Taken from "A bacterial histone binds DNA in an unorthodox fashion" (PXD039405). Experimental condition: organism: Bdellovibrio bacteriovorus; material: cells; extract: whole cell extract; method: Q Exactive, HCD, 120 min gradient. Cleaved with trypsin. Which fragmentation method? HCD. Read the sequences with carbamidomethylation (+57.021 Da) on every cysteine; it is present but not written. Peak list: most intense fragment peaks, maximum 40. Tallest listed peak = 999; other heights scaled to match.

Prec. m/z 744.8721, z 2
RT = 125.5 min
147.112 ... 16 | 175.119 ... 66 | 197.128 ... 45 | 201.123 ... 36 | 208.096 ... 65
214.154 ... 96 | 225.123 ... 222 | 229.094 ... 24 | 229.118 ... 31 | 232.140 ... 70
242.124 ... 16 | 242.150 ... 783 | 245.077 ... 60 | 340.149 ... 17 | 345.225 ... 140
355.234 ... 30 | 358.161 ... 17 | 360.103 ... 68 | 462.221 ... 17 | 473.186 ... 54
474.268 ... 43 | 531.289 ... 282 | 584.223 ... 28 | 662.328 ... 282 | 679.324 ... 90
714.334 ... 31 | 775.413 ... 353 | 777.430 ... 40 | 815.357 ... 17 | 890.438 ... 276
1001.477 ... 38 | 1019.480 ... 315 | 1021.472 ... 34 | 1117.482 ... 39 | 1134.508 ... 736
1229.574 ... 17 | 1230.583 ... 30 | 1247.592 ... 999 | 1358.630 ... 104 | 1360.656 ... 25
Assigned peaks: 175.119 is y1, 232.140 is y2, 345.225 is y3, 474.268 is y4, 531.289 is y5, 662.328 is y6, 775.413 is y7, 890.438 is y8, 1019.480 is y9, 1134.508 is y10, 1247.592 is y11, 242.150 is b2, 355.234 is b3, 714.334 is b6, 1001.477 is y9-H2O, 1117.482 is y10-NH3, 1229.574 is y11-H2O, 1358.630 is y12-NH3, 679.324 is y12-H2O++, 225.123 is b2-NH3, 214.154 is a2, 201.123 is internal ID-CO, 229.118 is internal ID, 245.077 is internal DE, 340.149 is internal IDE-H2O, 358.161 is internal IDE, 360.103 is internal DED, 473.186 is internal IDED
First choice: LQIDEDLMGELGR
Match confidence: firm, 99%
Modified residues: none | Theoretical neutral mass: 1487.7290 Da | Intensity explained: 94% | Bond coverage: 11 of 12 | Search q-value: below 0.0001 | Source protein: Signal recognition particle protein (srp54, Q6ML93) | Organism: Bdellovibrio bacteriovorus | Measured neutral mass: 1487.730 Da | Stretches of unproven order: L1-Q2